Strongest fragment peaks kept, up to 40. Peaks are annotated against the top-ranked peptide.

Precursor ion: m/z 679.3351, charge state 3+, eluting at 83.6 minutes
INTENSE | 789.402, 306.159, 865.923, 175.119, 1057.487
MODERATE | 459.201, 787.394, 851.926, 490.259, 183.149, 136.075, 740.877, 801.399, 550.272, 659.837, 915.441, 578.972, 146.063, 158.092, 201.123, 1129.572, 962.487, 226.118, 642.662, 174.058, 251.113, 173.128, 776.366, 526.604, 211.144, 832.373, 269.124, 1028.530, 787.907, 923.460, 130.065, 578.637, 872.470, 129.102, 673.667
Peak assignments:
| m/z | ion |
|---|---|
| 175.119 | y1+ +R |
| 306.159 | y2+ +M |
| 832.373 | y7+ |
| 1057.487 | y10+ +PGA |
| 740.877 | y14++ |
| 789.402 | y15++ +P |
| 526.604 | y15+++ |
| 578.637 | y16+++ +R |
| 174.058 | b1+ +[Acetyl]-M |
| 459.201 | b3+ +ER |
| 490.259 | b8++ |
| 659.837 | b13++ |
| 801.399 | b15++ +PW |
| 865.923 | b16++ +E |
| 158.092 | y1-NH3+ |
| 923.460 | y17-NH3++ |
| 962.487 | b8-NH3+ |
| 146.063 | a1+ |
| 226.118 | int(PGA) |
| 578.972 | y16+++ iso1 |
ID: [Acetyl]-MERPPGLRPGAGGPWEMR (confidence 99%)
Modifications: acetylation on the N-terminus
Elemental formula: C88H138N28O24S2
Calculated monoisotopic mass: 2034.9880 Da
Precursor error: -2.2 ppm
Intensity explained: 63%
Backbone bonds with an ion: 10 of 17
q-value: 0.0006

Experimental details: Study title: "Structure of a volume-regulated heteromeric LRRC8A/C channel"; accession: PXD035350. The study covers Homo sapiens and Mus musculus. Affinity-purified complexes digested with iST kit, heavy peptides spiked in; nanoUPLC C18 column, 60 min gradient, Orbitrap Exploris 480 in PRM mode and DDA. Protein cleavage by trypsin. The mass spectrometer was Orbitrap Exploris 480.